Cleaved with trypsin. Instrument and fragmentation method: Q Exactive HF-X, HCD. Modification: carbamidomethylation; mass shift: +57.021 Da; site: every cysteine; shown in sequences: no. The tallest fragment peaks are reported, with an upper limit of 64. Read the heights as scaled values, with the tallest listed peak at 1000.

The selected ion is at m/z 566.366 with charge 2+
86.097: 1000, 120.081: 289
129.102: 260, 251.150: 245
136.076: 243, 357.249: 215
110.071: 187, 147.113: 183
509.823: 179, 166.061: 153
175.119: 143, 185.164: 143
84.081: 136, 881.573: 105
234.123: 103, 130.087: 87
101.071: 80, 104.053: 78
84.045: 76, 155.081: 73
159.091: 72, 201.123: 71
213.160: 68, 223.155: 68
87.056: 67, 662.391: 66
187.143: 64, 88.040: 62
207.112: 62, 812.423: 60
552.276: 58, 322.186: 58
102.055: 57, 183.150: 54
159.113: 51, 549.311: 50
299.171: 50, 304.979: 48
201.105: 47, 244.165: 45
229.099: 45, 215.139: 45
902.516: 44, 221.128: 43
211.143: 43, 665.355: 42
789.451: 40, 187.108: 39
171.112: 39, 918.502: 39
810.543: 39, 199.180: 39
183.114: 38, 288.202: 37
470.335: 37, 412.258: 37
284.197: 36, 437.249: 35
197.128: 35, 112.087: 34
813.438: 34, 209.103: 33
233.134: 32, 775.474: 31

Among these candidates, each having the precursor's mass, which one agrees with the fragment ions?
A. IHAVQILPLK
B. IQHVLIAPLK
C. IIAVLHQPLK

A

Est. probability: 0.99
Peaks accounted for: immonium L/I = 86.097, y1-H2O+ = 129.102, b2+ = 251.150, y3+ = 357.249, immonium H = 110.071, y1+ = 147.113, y9++ = 509.823, immonium K-NH3 = 84.081, y8+ = 881.573, y1-NH3+ = 130.087, immonium Q = 101.071, immonium Q-NH3 = 84.045, a2+ = 223.155, b6+ = 662.391, b3+ = 322.186, LP-CO internal = 183.150, b5+ = 549.311, AVQ internal = 299.171, LP internal = 211.143, AV internal = 171.112, y7+ = 810.543, y4+ = 470.335, HA internal = 209.103, b7+ = 775.474